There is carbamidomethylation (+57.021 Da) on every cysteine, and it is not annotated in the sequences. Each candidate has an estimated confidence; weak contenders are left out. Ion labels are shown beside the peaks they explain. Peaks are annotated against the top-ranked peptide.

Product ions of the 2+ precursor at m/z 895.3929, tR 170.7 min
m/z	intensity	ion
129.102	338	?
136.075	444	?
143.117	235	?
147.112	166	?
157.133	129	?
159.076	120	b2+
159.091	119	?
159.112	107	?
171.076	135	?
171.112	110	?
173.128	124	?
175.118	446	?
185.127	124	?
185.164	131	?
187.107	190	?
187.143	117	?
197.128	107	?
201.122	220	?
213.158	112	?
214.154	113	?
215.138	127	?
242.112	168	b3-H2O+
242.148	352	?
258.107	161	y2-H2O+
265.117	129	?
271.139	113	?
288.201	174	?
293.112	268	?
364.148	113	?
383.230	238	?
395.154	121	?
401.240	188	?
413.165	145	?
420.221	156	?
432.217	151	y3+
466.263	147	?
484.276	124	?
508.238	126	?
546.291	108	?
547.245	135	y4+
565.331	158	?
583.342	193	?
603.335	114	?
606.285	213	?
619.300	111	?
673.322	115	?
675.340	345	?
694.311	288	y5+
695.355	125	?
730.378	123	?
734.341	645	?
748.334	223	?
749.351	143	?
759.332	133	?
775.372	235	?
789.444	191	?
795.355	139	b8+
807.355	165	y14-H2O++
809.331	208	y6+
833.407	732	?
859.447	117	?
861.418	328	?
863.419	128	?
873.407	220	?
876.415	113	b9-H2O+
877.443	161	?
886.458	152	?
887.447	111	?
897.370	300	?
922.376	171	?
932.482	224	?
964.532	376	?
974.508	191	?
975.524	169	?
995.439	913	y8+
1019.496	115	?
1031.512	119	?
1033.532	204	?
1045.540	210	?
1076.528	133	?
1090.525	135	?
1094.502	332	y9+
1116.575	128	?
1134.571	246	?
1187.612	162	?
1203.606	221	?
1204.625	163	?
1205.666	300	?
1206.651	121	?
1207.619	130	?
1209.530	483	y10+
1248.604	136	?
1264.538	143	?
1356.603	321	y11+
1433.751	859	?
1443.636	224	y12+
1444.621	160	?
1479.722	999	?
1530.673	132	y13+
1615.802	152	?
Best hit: ASTSSFDVVSDFDRQE
Probability: 99%
Calculated mass: 1788.7802 Da; Precursor error: -5.0 ppm; Explained intensity: 19%; Observed mass: 1788.771 Da; Cleavage: one end was not made by the enzyme

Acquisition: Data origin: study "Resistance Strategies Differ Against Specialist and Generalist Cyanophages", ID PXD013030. Conditions of this sample: organism: Synechococcus; treatment: cyanophage infection. Cleavage enzyme: trypsin. Precursors were fragmented using HCD; instrument: Q Exactive.